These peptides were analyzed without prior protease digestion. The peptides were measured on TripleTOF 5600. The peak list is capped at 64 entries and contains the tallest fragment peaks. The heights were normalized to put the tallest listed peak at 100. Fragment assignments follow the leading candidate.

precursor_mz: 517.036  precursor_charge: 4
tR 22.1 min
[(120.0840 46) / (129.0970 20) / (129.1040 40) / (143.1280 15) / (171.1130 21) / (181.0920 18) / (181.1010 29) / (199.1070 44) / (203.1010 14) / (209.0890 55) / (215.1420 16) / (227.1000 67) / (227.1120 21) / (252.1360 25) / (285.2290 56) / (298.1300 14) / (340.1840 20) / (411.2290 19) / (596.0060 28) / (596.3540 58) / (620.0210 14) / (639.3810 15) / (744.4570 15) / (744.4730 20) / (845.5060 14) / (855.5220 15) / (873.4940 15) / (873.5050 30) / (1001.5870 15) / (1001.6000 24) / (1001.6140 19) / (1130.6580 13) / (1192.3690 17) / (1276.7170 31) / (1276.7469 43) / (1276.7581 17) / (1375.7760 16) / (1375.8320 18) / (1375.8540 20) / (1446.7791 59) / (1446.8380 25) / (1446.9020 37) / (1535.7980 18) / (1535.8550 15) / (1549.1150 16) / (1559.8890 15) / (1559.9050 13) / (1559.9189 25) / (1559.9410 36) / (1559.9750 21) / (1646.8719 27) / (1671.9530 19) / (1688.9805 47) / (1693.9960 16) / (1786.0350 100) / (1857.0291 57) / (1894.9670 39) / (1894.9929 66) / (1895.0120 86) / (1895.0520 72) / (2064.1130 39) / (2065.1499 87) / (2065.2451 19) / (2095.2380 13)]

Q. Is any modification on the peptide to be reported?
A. Yes. Reportable: cyclisation to pyroglutamate on the N-terminus.

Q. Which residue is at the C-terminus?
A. Lysine, symbol K.

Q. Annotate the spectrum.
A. 744.4730 -> y6, 873.5050 -> y7 +E, 1001.6140 -> y8 +K, 1276.7469 -> y10 +FQ, 1375.8320 -> y11 +V, 1446.8380 -> y12 +A, 1559.9189 -> y13 +L, 1688.9805 -> y14 +E, 1786.0350 -> y15 +P, 596.0060 -> y15+++, 1857.0291 -> y16 +A, 209.0890 -> b2 +(pyro)-QP, 129.1040 -> y1-H2O, 855.5220 -> y7-H2O, 1671.9530 -> y14-NH3, 181.1010 -> a2, 252.1360 -> a3, 2065.1499 -> precursor, 340.1840 -> internal PEL, 411.2290 -> internal APEL

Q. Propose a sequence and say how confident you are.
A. (pyro)-QPAPELAVFQKELRKAEK
Estimated confidence: good, 90%

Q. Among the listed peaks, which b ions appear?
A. b2.

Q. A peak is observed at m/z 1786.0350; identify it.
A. The peak at m/z 1786.0350 is the ion y15, which here means the last 15 residues (PELAVFQKELRKAEK), charge 1+.

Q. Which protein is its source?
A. Centriole and centriolar satellite protein OFD1 (OFD1, O75665), residues 474 to 491.

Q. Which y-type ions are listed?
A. y6, y7, y8, y10, y11, y12, y13, y14, y15 and y16.